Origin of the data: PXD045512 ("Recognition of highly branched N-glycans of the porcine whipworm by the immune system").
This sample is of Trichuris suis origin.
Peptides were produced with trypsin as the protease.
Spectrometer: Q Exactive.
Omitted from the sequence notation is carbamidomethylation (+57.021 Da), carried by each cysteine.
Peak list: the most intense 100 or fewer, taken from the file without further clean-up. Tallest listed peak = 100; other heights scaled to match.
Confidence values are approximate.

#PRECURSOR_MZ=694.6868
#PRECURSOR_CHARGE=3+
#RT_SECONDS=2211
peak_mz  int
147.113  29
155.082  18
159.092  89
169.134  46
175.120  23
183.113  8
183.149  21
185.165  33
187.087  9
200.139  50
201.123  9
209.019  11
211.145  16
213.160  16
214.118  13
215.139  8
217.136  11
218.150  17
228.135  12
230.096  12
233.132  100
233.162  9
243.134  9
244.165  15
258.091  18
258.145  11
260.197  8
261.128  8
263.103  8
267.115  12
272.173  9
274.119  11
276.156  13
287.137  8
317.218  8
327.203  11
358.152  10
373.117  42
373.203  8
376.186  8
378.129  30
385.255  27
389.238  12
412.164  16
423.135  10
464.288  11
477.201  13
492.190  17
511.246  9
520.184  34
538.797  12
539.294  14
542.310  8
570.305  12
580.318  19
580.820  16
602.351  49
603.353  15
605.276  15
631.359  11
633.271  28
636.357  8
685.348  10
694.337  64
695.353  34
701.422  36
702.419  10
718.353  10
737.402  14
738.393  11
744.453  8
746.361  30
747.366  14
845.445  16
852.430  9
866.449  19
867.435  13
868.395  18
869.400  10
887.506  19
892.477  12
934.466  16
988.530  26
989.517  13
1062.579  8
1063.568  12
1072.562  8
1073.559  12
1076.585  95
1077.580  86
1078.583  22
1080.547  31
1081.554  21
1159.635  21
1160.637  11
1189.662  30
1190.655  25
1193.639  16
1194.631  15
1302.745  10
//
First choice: M(ox)IPCDFILPIETHNPIR [confident]
PTMs: oxidation on M1; Chemical formula: C93H148N24O26S2; Calculated mass: 2081.0438 Da; Error: -2.5 ppm; Matched intensity: 31%; Backbone bonds with an ion: 9 of 16; Species: Trichuris suis; Neutral mass: 2081.039 Da; Order not fixed by the main ion series: M1-I2, P3-F6, P9-I10, H13-N14, P15-I16
Peak assignments: 175.120 [y1]; 233.132 [a2]; 261.128 [b2]; 373.117 [int. PCD]; 376.186 [int. DFI]; 385.255 [y3]; 423.135 [int. CDF]; 520.184 [int. PCDF]; 538.797 [y9 2+]; 539.294 [y9 2+ isotope]; 633.271 [int. PCDFI]; 636.357 [y5]; 737.402 [y6]; 866.449 [y7]; 1076.585 [y9]; 1077.580 [y9 isotope]; 1078.583 [y9 2nd isotope]; 1189.662 [y10]; 1190.655 [y10 isotope]; 1302.745 [y11]
Another precursor seems to contribute: VLYGHPANIDLWVGGVLEK, 3+, precursor 694.05. Ions: 147.113 [y1]; 213.160 [b2]; 276.156 [y2]; 389.238 [y3]; 570.305 [b5]; 602.351 [y6]; 701.422 [y7]; 738.393 [b7]; 852.430 [b8]; 1080.547 [b10]